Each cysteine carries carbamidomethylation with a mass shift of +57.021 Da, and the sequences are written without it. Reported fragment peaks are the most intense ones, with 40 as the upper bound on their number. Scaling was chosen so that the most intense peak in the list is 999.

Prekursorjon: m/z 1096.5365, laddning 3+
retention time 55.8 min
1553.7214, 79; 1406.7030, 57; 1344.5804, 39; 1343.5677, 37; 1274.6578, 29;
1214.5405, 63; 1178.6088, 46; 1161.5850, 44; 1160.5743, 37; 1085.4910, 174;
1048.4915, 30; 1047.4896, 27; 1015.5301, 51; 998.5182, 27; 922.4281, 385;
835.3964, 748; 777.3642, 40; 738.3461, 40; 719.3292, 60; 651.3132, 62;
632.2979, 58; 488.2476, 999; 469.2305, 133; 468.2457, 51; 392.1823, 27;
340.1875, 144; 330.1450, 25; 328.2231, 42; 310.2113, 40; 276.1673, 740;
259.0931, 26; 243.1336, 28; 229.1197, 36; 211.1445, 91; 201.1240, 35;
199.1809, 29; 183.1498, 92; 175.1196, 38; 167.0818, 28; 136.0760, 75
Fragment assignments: 136.0760 imm Y, 175.1196 y1, 183.1498 PL-CO internal, 199.1809 a2, 201.1240 LS internal, 211.1445 PL internal, 229.1197 LD internal, 243.1336 LE internal, 259.0931 EE internal, 276.1673 y2, 310.2113 b3-H2O, 328.2231 b3, 340.1875 PLE internal, 392.1823 YLD internal, 468.2457 QPLE internal, 469.2305 PLEQ(+0.98) internal, 488.2476 y4, 632.2979 PLEQ(+0.98)Y internal, 651.3132 y5, 719.3292 PLEQ(+0.98)YS internal, 738.3461 y6, 777.3642 y13 2+, 835.3964 y7, 922.4281 y8, 998.5182 b9-NH3, 1015.5301 b9, 1085.4910 y9, 1160.5743 b10-H2O, 1161.5850 b10-NH3, 1178.6088 b10, 1214.5405 y10, 1274.6578 b11-NH3, 1343.5677 y11, 1344.5804 y11 isotope, 1406.7030 b12, 1553.7214 y13
Peptide call: ILTLTTNEEYLDLSQPLEQ(+0.98)YSPSYPDTR (near certain)
Modified residues: deamidation on Q19 | Mass error: +3.3 ppm | Explained intensity: 98% | Backbone bonds with an ion: 15 of 27 | Stretches of unproven order: I1-T3, L4-E9, L11-D12, L13-Q15, P16-L17, P25-D26

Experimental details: The sample analysed here came from Homo sapiens. The protease here was trypsin. Fragmentation type: HCD.